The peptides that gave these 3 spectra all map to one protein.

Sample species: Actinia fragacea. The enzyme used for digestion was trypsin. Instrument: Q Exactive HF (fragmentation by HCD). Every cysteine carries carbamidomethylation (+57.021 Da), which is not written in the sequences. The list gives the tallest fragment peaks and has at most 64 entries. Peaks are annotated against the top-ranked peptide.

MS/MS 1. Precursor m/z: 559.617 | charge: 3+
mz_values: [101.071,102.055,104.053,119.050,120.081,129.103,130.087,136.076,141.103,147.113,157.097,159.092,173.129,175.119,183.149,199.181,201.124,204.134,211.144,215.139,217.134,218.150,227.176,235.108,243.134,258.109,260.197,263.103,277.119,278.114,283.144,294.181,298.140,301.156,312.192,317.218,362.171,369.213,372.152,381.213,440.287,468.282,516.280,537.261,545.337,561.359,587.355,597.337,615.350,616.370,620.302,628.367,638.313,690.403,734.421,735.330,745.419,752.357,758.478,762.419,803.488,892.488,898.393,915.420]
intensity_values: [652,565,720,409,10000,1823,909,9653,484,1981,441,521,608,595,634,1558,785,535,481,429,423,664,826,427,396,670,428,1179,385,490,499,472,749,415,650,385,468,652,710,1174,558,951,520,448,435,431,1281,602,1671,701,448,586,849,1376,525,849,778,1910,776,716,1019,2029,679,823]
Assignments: 147.113 [y1+], 218.150 [y2+], 381.213 [y3+], 638.313 [y5+], 752.357 [y6+], 915.420 [y7+], 516.280 [b5+], 615.350 [b6+], 762.419 [b7+], 129.103 [y1-H2O+], 130.087 [y1-NH3+], 201.124 [y2-NH3+], 620.302 [y5-H2O+], 735.330 [y6-NH3+], 898.393 [y7-NH3+], 597.337 [b6-H2O+], 217.134 [a2+], 587.355 [a6+], 734.421 [a7+], 157.097 [int. GV], 183.149 [int. PL-CO], 211.144 [int. PL], 215.139 [int. LT], 235.108 [int. YA], 258.109 [int. EQ], 278.114 [int. YN], 294.181 [int. PLT-H2O], 312.192 [int. PLT], 369.213 [int. PLTG], 372.152 [int. NEQ], 468.282 [int. PLTGV], 101.071 [imm. Q], 102.055 [imm. E], 120.081 [imm. F], 136.076 [imm. Y]
Peptide candidates: {"FPLTGVFYNEQYAK": "almost certain"}

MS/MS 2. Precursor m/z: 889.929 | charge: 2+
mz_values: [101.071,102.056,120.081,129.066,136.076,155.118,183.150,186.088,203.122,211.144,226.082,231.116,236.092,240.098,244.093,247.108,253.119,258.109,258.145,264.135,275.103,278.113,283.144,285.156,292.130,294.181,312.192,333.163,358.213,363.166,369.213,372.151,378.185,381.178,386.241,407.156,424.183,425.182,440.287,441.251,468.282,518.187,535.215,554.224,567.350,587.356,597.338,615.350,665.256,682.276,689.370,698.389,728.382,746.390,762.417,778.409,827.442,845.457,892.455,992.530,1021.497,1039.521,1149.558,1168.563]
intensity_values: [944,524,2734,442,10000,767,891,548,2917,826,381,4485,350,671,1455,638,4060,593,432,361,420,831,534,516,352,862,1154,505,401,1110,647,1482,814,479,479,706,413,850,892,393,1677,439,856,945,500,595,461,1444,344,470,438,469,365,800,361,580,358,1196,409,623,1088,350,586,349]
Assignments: 253.119 [y2+], 381.178 [y3+], 231.116 [b2+], 378.185 [b3+], 689.370 [b6+], 746.390 [b7+], 845.457 [b8+], 992.530 [b9+], 363.166 [y3-H2O+], 728.382 [b7-H2O+], 827.442 [b8-H2O+], 203.122 [a2+], 183.150 [int. PL-CO], 211.144 [int. PL], 226.082 [int. NE-H2O], 240.098 [int. EQ-H2O], 244.093 [int. NE], 258.109 [int. EQ], 258.145 [int. TGV], 264.135 [int. QY-CO], 278.113 [int. YN], 292.130 [int. QY], 294.181 [int. PLT-H2O], 312.192 [int. PLT], 358.213 [int. FPL], 369.213 [int. PLTG], 372.151 [int. NEQ], 407.156 [int. YNE], 425.182 [int. FYN], 468.282 [int. PLTGV], 535.215 [int. YNEQ], 554.224 [int. FYNE], 615.350 [int. PLTGVF], 101.071 [imm. Q], 102.056 [imm. E], 120.081 [imm. F], 136.076 [imm. Y]
Peptide candidates: {"VMFPLTGVFYNEQYA": "almost certain"}

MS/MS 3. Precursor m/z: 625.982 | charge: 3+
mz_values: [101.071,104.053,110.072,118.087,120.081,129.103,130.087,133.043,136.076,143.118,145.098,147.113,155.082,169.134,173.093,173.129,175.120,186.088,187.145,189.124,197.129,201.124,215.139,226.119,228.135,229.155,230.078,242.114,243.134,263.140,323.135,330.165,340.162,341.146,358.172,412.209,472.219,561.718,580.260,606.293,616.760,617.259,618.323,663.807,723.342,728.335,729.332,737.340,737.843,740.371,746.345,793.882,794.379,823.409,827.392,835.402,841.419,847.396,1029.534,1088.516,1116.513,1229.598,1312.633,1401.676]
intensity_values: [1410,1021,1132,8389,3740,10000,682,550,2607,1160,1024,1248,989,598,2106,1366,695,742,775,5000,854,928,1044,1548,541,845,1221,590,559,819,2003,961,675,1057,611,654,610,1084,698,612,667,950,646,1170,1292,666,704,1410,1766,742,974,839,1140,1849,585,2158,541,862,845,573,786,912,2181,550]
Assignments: 118.087 [y1+], 189.124 [y2+], 1029.534 [y10+], 230.078 [b2+], 358.172 [b3+], 746.345 [b7+], 847.396 [b8+], 663.807 [b13++], 737.340 [b14++], 793.882 [b15++], 340.162 [b3-H2O+], 341.146 [b3-NH3+], 728.335 [b7-H2O+], 835.402 [b16-H2O++], 242.114 [int. PGS], 110.072 [imm. H], 120.081 [imm. F], 737.843 [b14++ M+1], 794.379 [b15++ M+1]
Peptide candidates: {"DNKPGSFTPTSHGFLTAV": "almost certain"}

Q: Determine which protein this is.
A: Uncharacterized protein LOC116294986 (LOC116294986, A0A6P8HTI4, Actinia tenebrosa).

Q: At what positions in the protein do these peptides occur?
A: DNKPGSFTPTSHGFLTAV (44-61), VMFPLTGVFYNEQYA (107-121), FPLTGVFYNEQYAK (109-122).

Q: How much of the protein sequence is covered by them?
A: Covered residues: 34/187 (18%).